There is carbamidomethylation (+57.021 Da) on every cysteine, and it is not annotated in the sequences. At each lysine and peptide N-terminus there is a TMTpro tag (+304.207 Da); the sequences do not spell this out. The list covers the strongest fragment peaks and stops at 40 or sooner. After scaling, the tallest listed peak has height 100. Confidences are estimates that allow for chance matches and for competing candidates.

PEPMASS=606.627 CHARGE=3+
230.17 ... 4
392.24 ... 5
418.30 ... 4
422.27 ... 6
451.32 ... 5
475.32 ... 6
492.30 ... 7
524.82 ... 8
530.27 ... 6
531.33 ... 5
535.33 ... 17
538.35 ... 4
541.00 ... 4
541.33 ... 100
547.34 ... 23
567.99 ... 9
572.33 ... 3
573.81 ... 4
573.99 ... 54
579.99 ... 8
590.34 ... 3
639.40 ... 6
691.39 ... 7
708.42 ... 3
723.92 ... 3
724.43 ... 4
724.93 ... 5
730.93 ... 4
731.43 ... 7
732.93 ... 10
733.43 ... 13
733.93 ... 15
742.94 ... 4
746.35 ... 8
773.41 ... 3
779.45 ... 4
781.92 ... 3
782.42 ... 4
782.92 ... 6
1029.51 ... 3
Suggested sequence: SPTTPSVFS[Phospho]PSGNR (confidence 70%) / another sequence or form (confidence 30%)
Annotation:
392.24  b1
530.27  y5
572.33  b3-H2O
590.34  b3
691.39  b4
746.35  y7-H3PO4
1029.51  y10-H3PO4

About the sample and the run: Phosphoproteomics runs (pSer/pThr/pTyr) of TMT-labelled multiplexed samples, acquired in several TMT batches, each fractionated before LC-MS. Sample conditions: fraction: 1. Protease: trypsin. Tandem mass spectra were obtained by HCD.